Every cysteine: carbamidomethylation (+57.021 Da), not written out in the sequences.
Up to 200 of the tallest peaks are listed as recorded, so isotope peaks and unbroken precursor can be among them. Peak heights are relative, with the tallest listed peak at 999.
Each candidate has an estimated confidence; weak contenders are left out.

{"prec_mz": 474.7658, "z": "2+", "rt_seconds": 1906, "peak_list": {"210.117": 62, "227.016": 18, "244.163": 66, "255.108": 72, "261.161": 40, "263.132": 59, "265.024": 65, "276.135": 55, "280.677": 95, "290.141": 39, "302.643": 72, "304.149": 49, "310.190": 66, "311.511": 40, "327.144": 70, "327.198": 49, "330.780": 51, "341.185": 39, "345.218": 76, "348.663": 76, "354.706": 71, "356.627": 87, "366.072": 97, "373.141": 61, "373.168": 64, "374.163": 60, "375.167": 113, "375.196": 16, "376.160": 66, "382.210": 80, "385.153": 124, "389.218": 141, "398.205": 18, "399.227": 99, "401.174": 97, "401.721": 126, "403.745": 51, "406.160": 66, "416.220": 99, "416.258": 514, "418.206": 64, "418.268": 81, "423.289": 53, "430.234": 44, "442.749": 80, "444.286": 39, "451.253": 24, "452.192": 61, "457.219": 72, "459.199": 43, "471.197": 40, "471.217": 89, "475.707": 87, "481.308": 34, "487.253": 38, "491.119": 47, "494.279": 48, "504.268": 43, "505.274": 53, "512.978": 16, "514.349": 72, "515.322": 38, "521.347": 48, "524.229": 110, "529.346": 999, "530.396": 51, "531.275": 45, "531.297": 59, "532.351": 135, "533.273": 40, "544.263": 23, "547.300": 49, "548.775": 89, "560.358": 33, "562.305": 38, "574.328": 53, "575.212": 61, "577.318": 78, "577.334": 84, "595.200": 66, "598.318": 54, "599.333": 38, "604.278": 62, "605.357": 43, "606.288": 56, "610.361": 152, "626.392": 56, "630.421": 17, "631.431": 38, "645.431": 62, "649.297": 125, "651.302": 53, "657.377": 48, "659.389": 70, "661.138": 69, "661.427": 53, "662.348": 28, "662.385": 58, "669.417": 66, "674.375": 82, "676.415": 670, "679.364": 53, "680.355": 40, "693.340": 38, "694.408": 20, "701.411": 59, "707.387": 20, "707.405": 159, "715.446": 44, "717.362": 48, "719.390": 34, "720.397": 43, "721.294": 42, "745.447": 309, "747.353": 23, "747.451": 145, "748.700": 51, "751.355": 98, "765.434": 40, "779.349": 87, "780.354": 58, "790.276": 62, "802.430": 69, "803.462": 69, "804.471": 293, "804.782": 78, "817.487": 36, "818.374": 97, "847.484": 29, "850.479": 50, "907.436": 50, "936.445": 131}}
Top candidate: GSGAFIAGLR - very high
Share of listed intensity explained: 28%
Protein: Cell envelope integrity protein EipA (eipA, A0A0H3C6G3)
Position in protein: 124-133
Neutral mass: 947.517 Da
Assigned peaks: {"416.26": "y4+", "529.35": "y5+ +I", "676.42": "y6+ +F", "747.45": "y7+ +A", "804.47": "y8+ +G", "533.27": "b6+", "659.39": "y6-NH3+", "255.11": "b4-H2O+", "505.27": "a6+", "276.14": "int(GAF)", "389.22": "int(GAFI)"}

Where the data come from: The specimen is from Caulobacter vibrioides NA1000. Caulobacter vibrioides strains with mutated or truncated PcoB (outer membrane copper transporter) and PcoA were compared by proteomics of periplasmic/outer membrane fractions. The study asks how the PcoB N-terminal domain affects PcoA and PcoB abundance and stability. Sample details: strain: NA1000; medium: PYE. Enzymatic digestion was performed using trypsin. Recorded on timsTOF Pro.